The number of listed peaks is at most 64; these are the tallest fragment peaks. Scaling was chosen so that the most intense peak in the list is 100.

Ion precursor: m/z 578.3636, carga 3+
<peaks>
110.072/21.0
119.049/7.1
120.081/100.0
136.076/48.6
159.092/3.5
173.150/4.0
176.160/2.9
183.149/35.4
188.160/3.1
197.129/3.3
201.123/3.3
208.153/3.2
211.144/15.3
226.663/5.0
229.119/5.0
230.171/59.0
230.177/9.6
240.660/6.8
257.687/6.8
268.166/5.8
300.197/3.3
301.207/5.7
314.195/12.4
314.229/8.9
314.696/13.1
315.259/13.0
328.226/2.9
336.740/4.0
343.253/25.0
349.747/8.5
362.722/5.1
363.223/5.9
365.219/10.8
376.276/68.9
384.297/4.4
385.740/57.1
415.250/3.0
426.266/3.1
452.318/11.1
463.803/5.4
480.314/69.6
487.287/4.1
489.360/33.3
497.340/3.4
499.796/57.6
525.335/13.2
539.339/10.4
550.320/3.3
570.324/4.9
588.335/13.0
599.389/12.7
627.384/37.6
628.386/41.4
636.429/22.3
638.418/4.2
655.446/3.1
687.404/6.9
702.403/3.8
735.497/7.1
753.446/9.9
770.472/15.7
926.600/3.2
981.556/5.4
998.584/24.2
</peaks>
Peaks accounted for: y1 +K[+229.1629] = 376.276, y2 +L = 489.360, y3 +F = 636.429, y4 +V = 735.497, b4 = 655.446, b4++ = 328.226, b5 +D = 770.472, b5++ = 385.740, b7 +LD = 998.584, b7++ = 499.796, b2-NH3 = 426.266, b3-NH3 = 525.335, b4-NH3 = 638.418, b5-NH3 = 753.446, b7-NH3 = 981.556, internal ID-CO = 201.123, internal ID = 229.119, F immonium = 120.081, cleaved tag = 230.171
Peptide call: [+229.1629]-RGVIDLDVFLK[+229.1629]
Estimated probability: 0.99
Modifications: a TMT 6/10/11-plex tag on the N-terminus and a TMT 6/10/11-plex tag on K11
Explained intensity: 48%
Backbone bonds with an ion: 6 of 10
Protein: Tumor susceptibility gene 101 protein (TSG101, Q99816)
Location: 351-361
Neutral mass: 1732.069 Da
Order not shown by the fragments: R1-I4, L6-D7

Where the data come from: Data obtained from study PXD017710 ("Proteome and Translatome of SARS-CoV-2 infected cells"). The analysed material came from Homo sapiens. Recorded for this sample: run type: fraction series; material: cells; fraction: 7. The digest was prepared with trypsin. The spectra come from Q Exactive HF, and fragmentation was by HCD.